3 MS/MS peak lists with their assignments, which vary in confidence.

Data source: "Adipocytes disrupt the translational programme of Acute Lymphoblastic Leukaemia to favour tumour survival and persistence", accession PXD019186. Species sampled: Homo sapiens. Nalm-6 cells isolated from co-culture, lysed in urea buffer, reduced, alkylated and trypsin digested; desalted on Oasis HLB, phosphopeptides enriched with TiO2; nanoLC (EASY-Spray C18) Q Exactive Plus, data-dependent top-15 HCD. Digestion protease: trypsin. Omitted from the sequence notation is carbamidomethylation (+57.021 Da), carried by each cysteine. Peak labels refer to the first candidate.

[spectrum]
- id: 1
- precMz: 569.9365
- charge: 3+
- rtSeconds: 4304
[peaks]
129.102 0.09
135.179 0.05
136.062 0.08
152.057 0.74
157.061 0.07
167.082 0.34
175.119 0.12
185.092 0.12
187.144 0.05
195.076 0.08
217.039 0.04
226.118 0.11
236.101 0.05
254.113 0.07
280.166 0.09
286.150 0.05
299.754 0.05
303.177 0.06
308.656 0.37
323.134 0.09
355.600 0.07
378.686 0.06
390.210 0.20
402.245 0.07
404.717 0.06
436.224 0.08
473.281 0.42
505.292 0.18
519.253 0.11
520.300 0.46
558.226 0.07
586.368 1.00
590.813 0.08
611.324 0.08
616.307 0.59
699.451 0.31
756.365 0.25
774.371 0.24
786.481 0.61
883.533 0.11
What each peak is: 175.119 y1 +R, 303.177 y2 +Q, 390.210 y3 +S, 519.253 y4 +E, 616.307 y5 +P, 308.656 y5^2, 774.371 y7 +GT, 286.150 y2-NH3, 756.365 y7-H2O, 378.686 y7-H2O^2
What it could be:
* ASSPS(ph)PLTIGTPESQR (prob. 35%)
* ASS(ph)PSPLTIGTPESQR (prob. 25%)
* ASSPSPLT(ph)IGTPESQR (prob. 20%)
* AS(ph)SPSPLTIGTPESQR (prob. 10%)
Localization is not certain.

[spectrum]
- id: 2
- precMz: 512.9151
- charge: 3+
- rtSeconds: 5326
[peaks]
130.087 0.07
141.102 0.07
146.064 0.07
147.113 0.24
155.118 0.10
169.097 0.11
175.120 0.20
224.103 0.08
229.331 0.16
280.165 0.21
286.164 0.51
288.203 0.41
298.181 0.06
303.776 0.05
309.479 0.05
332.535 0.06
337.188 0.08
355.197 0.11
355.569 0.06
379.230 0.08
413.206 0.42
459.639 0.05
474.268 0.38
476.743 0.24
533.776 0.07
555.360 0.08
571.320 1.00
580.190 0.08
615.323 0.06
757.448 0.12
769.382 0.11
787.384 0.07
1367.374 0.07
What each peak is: 175.120 y1 +R, 288.203 y2 +L, 474.268 y4 +GE, 571.320 y5 +P, 286.164 y5^2, 769.382 y7-H2O, 533.776 y10-H3PO4^2, 355.197 b4-H2O
What it could be:
* ATSLPS(ph)LDTPGELR (prob. 30%)
* ATS(ph)LPSLDTPGELR (prob. 30%)
* AT(ph)SLPSLDTPGELR (prob. 20%)
* ATSLPSLDT(ph)PGELR (prob. 10%)
Localization is not certain.

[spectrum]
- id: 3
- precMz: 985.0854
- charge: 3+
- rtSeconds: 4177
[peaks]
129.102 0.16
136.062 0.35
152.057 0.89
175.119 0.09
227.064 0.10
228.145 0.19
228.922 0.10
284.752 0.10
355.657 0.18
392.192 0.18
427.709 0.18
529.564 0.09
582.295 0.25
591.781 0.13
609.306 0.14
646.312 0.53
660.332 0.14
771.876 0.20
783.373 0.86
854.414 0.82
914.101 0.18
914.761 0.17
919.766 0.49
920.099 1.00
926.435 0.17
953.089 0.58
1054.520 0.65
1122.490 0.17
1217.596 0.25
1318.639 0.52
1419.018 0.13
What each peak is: 175.119 y1 +R, 646.312 y5, 783.373 y6 +H, 392.192 y6^2, 854.414 y7 +A, 427.709 y7^2, 1054.520 y9 +TV, 1217.596 y10 +Y, 609.306 y10^2, 1318.639 y11 +T, 228.145 b2 +RA, 582.295 b6-H3PO4
What it could be:
* RAPSTS(ph)PS(ph)FEGTQETYTVAHEENVR (prob. 40%)
* RAPSTS(ph)PSFEGT(ph)QETYTVAHEENVR (prob. 20%)
* RAPS(ph)TSPS(ph)FEGTQETYTVAHEENVR (prob. 10%)
* RAPST(ph)SPS(ph)FEGTQETYTVAHEENVR (prob. 5%)
* anything else (prob. 25%)
Localization is not certain.